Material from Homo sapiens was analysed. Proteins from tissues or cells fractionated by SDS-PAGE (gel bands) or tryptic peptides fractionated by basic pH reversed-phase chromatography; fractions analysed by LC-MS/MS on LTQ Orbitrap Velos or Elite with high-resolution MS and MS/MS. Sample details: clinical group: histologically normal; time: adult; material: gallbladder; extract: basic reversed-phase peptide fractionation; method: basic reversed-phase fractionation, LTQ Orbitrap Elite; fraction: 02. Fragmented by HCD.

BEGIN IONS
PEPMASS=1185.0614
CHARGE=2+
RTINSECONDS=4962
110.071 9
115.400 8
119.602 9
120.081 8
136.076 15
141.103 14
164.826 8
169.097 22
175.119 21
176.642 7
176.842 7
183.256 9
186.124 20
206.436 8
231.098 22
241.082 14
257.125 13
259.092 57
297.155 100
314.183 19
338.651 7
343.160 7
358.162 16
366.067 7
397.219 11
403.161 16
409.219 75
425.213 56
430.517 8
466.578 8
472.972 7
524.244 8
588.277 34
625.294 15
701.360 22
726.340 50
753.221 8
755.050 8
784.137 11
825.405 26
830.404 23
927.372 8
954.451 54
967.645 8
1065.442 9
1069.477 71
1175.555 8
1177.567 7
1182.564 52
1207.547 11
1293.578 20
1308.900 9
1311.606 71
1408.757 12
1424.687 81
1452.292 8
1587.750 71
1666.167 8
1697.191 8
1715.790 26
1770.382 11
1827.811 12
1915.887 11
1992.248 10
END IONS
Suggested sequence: EEVPAQQYLEIDEVTTDSFR (99%)
PTMs: none
Explained intensity: 71%
Bond coverage: 14 of 19
Source protein: Collagen alpha-1(XIV) chain (COL14A1, Q05707)
Location: 622-641
Observed mass: 2368.108 Da
Peaks accounted for:
175.119  y1
409.219  y3
524.244  y4
625.294  y5
726.340  y6
825.405  y7
954.451  y8
1069.477  y9
1182.564  y10
1311.606  y11
1424.687  y12
1587.750  y13
259.092  b2
358.162  b3
241.082  b2-H2O
231.098  a2
141.103  internal-PA-CO
169.097  internal-PA
257.125  internal-QQ
297.155  internal-PAQ
425.213  internal-PAQQ
588.277  internal-PAQQY
701.360  internal-PAQQYL
120.081  imm(F)
136.076  imm(Y)